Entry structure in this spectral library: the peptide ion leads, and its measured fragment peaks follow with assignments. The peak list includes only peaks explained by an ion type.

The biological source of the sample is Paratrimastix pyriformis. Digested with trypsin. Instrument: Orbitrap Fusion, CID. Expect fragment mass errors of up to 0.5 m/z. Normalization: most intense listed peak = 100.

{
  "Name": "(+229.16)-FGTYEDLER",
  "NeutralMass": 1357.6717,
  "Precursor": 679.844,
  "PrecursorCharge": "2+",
  "mass": [349.3, 377.3, 400.3, 417.2, 418.2, 434.4, 515.2, 532.2, 535.3, 670.9, 698.4, 799.5, 824.4, 827.5, 828.6, 924.4, 925.5, 942.5, 982.5, 983.4, 1055.6, 1056.6, 1156.7, 1184.7, 1185.8],
  "h": [4, 6, 2, 64, 3, 4, 2, 16, 8, 27, 7, 3, 5, 19, 1, 3, 4, 100, 17, 3, 11, 1, 2, 28, 1],
  "annotation": ["a1", "b1", "y3-NH3", "y3", "y3 isotope", "b2", "y4-NH3", "y4", "b3", "precursor-H2O^2+", "b4", "a5", "y6", "b5", "b5 isotope", "b6-H2O", "y7", "b6", "y8", "y8 isotope", "b7", "b7 isotope", "a8", "b8", "b8 isotope"]
}
Match confidence: 99%

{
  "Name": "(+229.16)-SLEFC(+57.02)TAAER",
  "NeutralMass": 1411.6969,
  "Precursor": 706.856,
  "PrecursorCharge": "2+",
  "mass": [289.4, 317.2, 358.2, 402.4, 412.3, 430.4, 446.2, 531.3, 559.3, 560.2, 688.5, 690.3, 697.9, 838.4, 854.4, 866.4, 965.5, 967.5, 983.5, 1020.5, 1038.5, 1096.7, 1210.7, 1238.7, 1239.7],
  "h": [8, 18, 5, 5, 4, 13, 6, 9, 62, 4, 5, 5, 100, 4, 48, 15, 4, 15, 27, 8, 27, 28, 6, 44, 6],
  "annotation": ["a1", "b1", "y3-NH3", "a2", "b2-H2O", "b2", "y4", "a3", "b3", "b3 isotope", "b4-H2O", "y6-NH3", "precursor-H2O^2+", "a5", "y7", "b5", "y8-H2O", "b6", "y8", "b7-H2O", "b7", "y9", "a9", "b9", "b9 isotope"]
}
Match confidence: 99%

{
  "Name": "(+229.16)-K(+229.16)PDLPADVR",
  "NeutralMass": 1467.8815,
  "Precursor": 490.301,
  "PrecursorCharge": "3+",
  "mass": [175.2, 274.3, 400.4, 456.9, 598.5, 670.4],
  "h": [2, 39, 17, 2, 100, 3],
  "annotation": ["y1", "y2", "b3^2+", "b4^2+", "b7^2+", "y6"]
}
Match confidence: 99%

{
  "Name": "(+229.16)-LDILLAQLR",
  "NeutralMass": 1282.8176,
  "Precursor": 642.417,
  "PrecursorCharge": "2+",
  "mass": [271.3, 288.3, 315.4, 343.4, 399.3, 416.2, 458.3, 459.3, 487.3, 543.5, 571.3, 572.3, 583.4, 600.3, 633.6, 684.4, 685.2, 713.4, 714.4, 769.5, 797.5, 826.6, 868.6, 941.6, 996.7, 1109.7],
  "h": [6, 2, 11, 14, 9, 4, 100, 4, 10, 3, 22, 2, 3, 16, 26, 46, 3, 25, 2, 4, 48, 98, 29, 47, 32, 14],
  "annotation": ["y2-NH3", "y2", "a1", "b1", "y3-NH3", "y3", "b2", "b2 isotope", "y4", "a3", "b3", "b3 isotope", "y5-NH3", "y5", "precursor-H2O^2+", "b4", "b4 isotope", "y6", "y6 isotope", "a5", "b5", "y7", "b6", "y8", "b7", "b8"]
}
Match confidence: 99%

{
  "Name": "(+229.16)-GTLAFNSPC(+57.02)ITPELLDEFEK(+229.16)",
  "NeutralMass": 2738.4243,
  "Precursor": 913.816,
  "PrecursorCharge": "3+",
  "mass": [376.3, 501.3, 505.3, 652.1, 674.8, 696.3, 781.3, 833.5, 834.5, 857.2, 862.0, 865.7, 896.2, 903.5, 920.5, 1044.8, 1109.0, 1118.2, 1177.5, 1182.7, 1290.8, 1291.7, 1348.9, 1349.8, 1391.8, 1392.9, 1449.8, 1450.9],
  "h": [51, 28, 39, 36, 51, 47, 38, 31, 16, 30, 17, 51, 96, 20, 23, 31, 22, 49, 26, 37, 55, 28, 100, 25, 98, 20, 21, 17],
  "annotation": ["y1", "b3", "y2", "y3", "y9^2+", "b11^2+", "y4", "b6", "b6 isotope", "b14-H2O^2+", "y12^2+", "b14^2+", "y5", "b7-NH3", "b7", "b17^2+", "b18-H2O^2+", "b18^2+", "b9", "b19^2+", "b10", "b10 isotope", "y9", "y9 isotope", "b11", "b11 isotope", "y10", "y10 isotope"]
}
Match confidence: 99%